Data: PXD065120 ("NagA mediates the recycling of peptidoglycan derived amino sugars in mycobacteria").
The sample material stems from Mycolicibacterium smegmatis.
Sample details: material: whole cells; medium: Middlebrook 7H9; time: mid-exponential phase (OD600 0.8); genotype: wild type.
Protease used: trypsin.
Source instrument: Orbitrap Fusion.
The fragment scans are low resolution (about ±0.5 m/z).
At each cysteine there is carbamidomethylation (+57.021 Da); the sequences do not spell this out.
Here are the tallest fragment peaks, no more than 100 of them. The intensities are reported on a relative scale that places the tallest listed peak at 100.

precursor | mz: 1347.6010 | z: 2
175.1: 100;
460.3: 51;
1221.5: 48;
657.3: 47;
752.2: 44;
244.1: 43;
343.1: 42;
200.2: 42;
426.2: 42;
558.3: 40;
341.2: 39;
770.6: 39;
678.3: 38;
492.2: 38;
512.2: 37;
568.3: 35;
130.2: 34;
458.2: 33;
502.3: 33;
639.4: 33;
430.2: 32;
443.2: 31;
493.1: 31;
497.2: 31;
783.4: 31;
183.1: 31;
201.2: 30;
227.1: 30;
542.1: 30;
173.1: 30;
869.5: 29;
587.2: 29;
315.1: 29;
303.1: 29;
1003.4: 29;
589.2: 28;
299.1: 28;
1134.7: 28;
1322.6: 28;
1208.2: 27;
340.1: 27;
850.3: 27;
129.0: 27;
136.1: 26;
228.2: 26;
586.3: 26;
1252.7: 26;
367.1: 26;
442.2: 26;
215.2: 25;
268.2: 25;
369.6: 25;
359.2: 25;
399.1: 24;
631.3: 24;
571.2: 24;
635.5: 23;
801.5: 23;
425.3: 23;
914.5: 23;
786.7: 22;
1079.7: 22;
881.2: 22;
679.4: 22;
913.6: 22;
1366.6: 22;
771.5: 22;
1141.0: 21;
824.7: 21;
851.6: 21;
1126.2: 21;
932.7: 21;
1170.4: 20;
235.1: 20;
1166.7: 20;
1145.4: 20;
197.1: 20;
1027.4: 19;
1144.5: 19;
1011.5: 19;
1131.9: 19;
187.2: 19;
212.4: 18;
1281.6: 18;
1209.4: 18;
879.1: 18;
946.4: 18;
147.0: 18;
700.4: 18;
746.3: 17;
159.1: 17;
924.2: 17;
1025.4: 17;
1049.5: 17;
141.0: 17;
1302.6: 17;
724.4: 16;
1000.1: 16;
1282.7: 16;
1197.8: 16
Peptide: AGADGADVLVTDTWTSMGQENDGLDR
Conf.: very strong
Modified residues: none | Chemical formula: C110H172N32O45S | Species: Mycolicibacterium smegmatis | Residues the ladder does not order: A1-G2, G5-A6, L9-V10, T11-W14, S16-M17, Q19-D22, G23-D25
Peaks accounted for: 175.1 y1, 460.3 y4, 946.4 y8, 1003.4 y9, 1221.5 y11, 1322.6 y12, 913.6 y16^2, 129.0 b2, 200.2 b3, 315.1 b4, 443.2 b6, 558.3 b7, 657.3 b8, 869.5 b10, 425.3 b6-H2O, 639.4 b8-H2O, 159.1 imm(W)